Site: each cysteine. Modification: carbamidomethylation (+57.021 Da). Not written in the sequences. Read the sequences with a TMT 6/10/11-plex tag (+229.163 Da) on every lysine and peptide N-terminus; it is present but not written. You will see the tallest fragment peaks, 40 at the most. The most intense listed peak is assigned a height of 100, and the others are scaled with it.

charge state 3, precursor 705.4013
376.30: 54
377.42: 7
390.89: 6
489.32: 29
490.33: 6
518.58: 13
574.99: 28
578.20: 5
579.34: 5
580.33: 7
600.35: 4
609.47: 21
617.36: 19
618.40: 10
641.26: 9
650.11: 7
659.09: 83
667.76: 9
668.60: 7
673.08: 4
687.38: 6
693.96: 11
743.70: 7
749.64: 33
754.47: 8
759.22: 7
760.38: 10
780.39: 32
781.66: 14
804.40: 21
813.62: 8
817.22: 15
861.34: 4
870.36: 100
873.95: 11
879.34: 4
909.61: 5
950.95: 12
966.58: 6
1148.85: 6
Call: FVAWMNGLSVYQIK
Certainty: 0.99
Elemental formula: C95[13C]8H158N20[15N]2O23S; Calculated monoisotopic mass: 2113.1800 Da; Intensity explained: 74%; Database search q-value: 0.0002; Order taken from the database: F1-G7
Marked peaks:
- y1 +K, 376.30
- y2 +I, 489.32
- y3 +Q, 617.36
- y4 +Y, 780.39
- y4 2+, 390.89
- y5 +V, 879.34
- y6 +S, 966.58
- b7 2+, 518.58
- b8 2+ +L, 574.99
- b10 2+ +SV, 667.76
- b11 2+ +Y, 749.64
- b12 2+ +Q, 813.62
- b13 2+ +I, 870.36
- y3-NH3, 600.35
- b9-H2O 2+, 609.47
- b10-H2O 2+, 659.09
- b12-H2O 2+, 804.40
- y1 isotope, 377.42
- y2 isotope, 490.33

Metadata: Taxonomy: Homo sapiens. Conditions of this sample: material: cells; health: high grade serous ovarian cancer; extract: acetyl-lysine peptide enrichment (acetylome); multiplexed conditions: cell line pairs (platinum-sensitive and resistant), carboplatin 8 h, 24 h or vehicle, plus bridge channel. Proteolytic enzyme: trypsin. MS/MS on Orbitrap Fusion, fragmentation by CID. Expect fragment mass errors of up to 0.5 m/z.